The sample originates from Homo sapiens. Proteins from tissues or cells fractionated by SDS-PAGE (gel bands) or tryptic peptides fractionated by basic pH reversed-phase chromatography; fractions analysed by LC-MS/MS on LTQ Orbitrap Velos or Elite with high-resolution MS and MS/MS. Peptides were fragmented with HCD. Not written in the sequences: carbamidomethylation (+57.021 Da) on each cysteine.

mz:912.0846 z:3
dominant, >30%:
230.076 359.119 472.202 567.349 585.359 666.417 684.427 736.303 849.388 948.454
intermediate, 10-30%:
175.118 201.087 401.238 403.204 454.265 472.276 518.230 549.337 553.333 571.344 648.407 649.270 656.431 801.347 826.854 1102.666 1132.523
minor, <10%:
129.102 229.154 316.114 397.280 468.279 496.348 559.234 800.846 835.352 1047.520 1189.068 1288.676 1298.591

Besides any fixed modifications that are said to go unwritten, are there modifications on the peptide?
Yes. Modification(s): carbamylation on the N-terminus.

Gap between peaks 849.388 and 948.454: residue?
The gap is 99.066, which matches valine (V), residue mass 99.068.

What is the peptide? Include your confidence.
(+43.01)-DAELSQMQTHISDTSVVLSMDNNR
Reliability: 0.99
Could also be: none

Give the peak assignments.
* 736.303 = y6
* 359.119 = b3
* 849.388 = y7
* 948.454 = y8
* 472.202 = b4
* 230.076 = b2
* 649.270 = y5
* 518.230 = y4
* 403.204 = y3
* 801.347 = b14 2+ M+1
* 201.087 = int. AE
* 175.118 = y1
* 1047.520 = y9
* 800.846 = b14 2+
* 559.234 = b5
* 835.352 = b15-H2O 2+